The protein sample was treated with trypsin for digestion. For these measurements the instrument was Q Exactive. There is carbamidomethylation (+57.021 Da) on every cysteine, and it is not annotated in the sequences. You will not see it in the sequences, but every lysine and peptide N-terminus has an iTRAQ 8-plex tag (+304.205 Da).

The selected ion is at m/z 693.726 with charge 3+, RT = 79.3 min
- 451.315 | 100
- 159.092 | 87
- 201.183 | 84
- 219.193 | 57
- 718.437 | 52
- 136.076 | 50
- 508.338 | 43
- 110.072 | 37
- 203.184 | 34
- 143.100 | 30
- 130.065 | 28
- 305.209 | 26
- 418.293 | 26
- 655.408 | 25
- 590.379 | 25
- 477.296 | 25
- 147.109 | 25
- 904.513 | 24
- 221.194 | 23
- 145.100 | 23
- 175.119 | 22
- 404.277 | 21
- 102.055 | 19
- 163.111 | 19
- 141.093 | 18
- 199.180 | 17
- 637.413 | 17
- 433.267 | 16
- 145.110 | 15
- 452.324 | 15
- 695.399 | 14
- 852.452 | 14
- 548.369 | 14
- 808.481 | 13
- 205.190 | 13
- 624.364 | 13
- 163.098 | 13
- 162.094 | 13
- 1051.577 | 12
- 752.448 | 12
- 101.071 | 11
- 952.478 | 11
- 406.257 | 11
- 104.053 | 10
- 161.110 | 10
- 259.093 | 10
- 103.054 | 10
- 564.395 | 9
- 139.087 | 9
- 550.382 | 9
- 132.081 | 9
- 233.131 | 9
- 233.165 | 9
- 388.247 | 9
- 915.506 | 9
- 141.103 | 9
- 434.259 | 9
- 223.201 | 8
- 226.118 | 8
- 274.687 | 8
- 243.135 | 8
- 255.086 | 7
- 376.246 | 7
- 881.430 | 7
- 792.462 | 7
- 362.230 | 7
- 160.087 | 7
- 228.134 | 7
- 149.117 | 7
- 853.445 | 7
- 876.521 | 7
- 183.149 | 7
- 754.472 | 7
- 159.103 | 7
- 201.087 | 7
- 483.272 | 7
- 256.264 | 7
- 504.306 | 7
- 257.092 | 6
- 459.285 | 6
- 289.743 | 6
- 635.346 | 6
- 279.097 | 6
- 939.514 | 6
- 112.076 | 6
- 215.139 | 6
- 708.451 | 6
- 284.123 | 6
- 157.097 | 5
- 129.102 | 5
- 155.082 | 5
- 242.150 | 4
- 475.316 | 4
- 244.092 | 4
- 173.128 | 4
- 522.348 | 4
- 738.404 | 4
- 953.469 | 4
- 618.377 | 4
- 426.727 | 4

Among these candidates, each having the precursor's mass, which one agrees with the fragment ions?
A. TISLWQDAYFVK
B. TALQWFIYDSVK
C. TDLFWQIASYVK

Option B. Matched b and y ions by option: 3 for A, 11 for B and 3 for C.

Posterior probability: 99%
Peak identities:
101.071 → imm Q
136.076 → imm Y
159.092 → imm W
305.209 → whole tag
406.257 → b1
451.315 → y1
459.285 → b2-H2O
477.296 → b2
550.382 → y2
590.379 → b3
637.413 → y3
718.437 → b4
752.448 → y4
876.521 → a5
904.513 → b5
915.506 → y5
1051.577 → b6